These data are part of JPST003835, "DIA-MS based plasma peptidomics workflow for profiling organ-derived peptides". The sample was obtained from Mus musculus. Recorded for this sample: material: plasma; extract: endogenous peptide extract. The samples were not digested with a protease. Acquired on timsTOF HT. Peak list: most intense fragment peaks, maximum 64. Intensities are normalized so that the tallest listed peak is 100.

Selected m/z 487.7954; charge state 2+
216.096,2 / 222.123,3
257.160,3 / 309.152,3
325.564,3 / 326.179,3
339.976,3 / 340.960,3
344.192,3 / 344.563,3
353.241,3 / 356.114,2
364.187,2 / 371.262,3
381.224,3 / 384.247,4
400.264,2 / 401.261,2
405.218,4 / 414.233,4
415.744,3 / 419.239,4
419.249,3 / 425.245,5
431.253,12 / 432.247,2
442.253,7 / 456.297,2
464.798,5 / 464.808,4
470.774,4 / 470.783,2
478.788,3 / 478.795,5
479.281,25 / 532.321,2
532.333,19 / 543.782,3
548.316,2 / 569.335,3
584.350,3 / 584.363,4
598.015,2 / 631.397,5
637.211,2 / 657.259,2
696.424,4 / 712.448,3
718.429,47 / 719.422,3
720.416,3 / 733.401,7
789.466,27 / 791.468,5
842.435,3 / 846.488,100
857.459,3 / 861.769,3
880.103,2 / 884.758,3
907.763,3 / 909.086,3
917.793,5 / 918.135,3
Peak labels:
257.160: b3
326.179: b4-H2O
344.192: b4
478.788: parent-H2O++
479.281: parent-NH3++
532.333: y4
631.397: y5
712.448: b7
718.429: y6
789.466: y7
846.488: y8
Candidates:
#1 KGASVIRML	very high
Chemical formula: C42H79N13O11S
Bond coverage: 6 of 8
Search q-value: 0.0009
Residues the ladder does not order: I6-R7, M8-L9